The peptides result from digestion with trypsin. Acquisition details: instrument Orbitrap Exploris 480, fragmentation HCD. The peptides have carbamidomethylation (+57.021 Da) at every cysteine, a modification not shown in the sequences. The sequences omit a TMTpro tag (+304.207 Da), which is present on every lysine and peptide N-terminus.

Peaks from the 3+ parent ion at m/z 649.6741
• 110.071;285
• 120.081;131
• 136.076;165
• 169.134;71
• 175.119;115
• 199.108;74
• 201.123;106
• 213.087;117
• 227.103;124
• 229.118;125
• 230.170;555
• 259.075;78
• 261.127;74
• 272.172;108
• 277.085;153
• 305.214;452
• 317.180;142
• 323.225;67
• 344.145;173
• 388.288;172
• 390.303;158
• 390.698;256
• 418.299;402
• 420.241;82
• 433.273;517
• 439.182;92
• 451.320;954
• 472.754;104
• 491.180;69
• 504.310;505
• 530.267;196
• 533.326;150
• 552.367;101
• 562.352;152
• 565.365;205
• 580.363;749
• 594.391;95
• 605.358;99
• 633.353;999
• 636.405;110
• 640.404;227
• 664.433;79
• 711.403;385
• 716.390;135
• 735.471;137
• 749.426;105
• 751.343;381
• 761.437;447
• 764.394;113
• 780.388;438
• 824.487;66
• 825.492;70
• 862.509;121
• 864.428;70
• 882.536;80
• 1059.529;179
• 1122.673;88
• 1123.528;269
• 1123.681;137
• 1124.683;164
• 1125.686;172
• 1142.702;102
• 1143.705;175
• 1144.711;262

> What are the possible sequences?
{"QAEM(ox)LDDLMEK": "99%"}

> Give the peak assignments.
633.353 b3
451.320 y1
580.363 y2
433.273 b1
504.310 b2
305.214 tag ion
780.388 b4
711.403 y3
1123.528 b7
1059.529 b7-CH4SO
344.145 int. LDD
562.352 y2-H2O
716.390 b4-CH4SO
605.358 a3
491.180 int. M(ox)LDD
824.487 y4

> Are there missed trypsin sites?
Count: 0.